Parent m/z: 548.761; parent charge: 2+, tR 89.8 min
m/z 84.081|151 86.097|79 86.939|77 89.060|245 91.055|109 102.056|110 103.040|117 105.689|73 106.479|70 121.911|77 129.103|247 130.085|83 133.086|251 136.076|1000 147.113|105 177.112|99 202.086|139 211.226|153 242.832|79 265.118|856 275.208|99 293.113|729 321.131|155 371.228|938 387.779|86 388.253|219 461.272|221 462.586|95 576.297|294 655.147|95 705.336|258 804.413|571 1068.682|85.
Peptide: YEVEDGEKK (99%)
Modified residues: none
Elemental formula: C47H73N11O19
Calculated monoisotopic mass: 1095.5084 Da
Bonds covered: 6 of 8
Protein: Uncharacterized protein (AWC38_SpisGene4534, A0A2B4SQ90)
Protein's organism: Stylophora pistillata
Precursor neutral mass: 1095.507 Da
Cleavage: one end was not made by the enzyme
Residues the ladder does not order: Y1-E2, G6-E7
Peak annotations: 84.08 imm K-NH3 | 102.06 imm E | 129.10 y1-H2O | 130.09 y1-NH3 | 136.08 imm Y | 147.11 y1 | 265.12 a2 | 275.21 y2 | 293.11 b2 | 461.27 y4 | 576.30 y5 | 705.34 y6 | 804.41 y7

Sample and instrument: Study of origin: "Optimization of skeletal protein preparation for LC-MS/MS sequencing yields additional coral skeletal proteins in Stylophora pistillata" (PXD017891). Taxonomy: Stylophora pistillata. The sample: material: skeleton organic matrix; extract: water-insoluble organic matrix (ISOM). The digest was prepared with trypsin. Instrument = Orbitrap Fusion Lumos.